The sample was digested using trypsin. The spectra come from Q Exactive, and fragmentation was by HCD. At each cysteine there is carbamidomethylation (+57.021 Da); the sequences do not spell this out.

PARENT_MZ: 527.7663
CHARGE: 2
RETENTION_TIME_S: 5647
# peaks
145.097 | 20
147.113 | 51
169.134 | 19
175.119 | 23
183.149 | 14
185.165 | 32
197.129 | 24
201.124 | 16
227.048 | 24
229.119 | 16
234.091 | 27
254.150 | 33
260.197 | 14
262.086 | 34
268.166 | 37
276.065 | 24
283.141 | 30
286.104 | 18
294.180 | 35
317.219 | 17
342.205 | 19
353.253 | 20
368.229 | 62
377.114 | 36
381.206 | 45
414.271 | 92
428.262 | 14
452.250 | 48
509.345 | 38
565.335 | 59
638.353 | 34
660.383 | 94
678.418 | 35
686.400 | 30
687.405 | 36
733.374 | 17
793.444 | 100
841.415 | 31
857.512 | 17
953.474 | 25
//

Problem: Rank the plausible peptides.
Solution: TCDILASFK
Match probability: 0.99

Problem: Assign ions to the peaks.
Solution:
ion	m/z
y1	147.113
y2	294.180
y4	452.250
y5	565.335
y6	678.418
y7	793.444
y8	953.474
b2	262.086
b3	377.114
a2	234.091
int. DIL	342.205

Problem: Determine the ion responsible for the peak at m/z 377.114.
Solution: The peak at m/z 377.114 is the ion b3, which here means the first 3 residues (TCD), charge 1+.

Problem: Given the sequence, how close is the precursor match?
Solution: The calculated m/z comes out at 527.7655, for an error of +1.5 ppm.

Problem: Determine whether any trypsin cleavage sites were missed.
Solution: Count: 0.

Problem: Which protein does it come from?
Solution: Serpin B6 (Serpinb6a, A0ABK0LM84), residues 165 to 173.